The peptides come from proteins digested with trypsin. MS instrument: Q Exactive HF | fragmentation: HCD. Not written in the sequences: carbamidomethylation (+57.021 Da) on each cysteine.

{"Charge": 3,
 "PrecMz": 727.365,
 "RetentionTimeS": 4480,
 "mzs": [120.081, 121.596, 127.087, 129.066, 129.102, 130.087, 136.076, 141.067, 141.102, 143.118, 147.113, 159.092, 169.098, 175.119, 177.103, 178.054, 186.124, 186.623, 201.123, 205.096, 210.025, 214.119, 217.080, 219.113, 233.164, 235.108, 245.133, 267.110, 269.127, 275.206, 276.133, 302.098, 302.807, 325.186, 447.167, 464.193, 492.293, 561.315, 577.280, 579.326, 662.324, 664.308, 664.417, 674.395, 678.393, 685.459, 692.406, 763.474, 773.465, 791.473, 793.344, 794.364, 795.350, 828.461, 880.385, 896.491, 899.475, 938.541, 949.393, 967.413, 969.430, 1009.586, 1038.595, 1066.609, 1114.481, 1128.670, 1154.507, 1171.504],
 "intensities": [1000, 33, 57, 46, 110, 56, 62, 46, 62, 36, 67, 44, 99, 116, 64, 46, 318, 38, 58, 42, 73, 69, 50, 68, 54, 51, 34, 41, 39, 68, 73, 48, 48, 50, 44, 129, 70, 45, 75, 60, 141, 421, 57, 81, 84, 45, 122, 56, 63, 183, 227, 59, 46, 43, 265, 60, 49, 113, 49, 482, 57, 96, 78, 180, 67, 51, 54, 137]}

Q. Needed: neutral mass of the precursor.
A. In daltons, 2179.073, from (m/z − 1.00728) × 3.

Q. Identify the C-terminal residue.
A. Arginine (R).

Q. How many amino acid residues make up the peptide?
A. 20 residues in total.

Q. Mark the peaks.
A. y1 +R at 175.119 | y3 +CE at 464.193 | y4 +L at 577.280 | y5 +S at 664.308 | y6 +E at 793.344 | y7 +S at 880.385 | y8 +S at 967.413 | y9 +F at 1114.481 | y10 +G at 1171.504 | b5 at 492.293 | b6 +S at 579.326 | b7 +I at 692.406 | b8 +V at 791.473 | b9 +F at 938.541 | b10 +A at 1009.586 | b11 +G at 1066.609 | y3-NH3 at 447.167 | y8-H2O at 949.393 | b6-H2O at 561.315 | b7-H2O at 674.395 | b8-H2O at 773.465 | a2 at 143.118 | a7 at 664.417 | int GA at 129.066 | int GF-CO at 177.103 | int SI at 201.123 | int GF at 205.096 | int SE at 217.080 | int FA at 219.113 | int FS at 235.108 | int FAG at 276.133 | Imm-F at 120.081

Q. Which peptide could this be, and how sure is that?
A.
  IGALHSIVFAGFSSESLCER: 0.99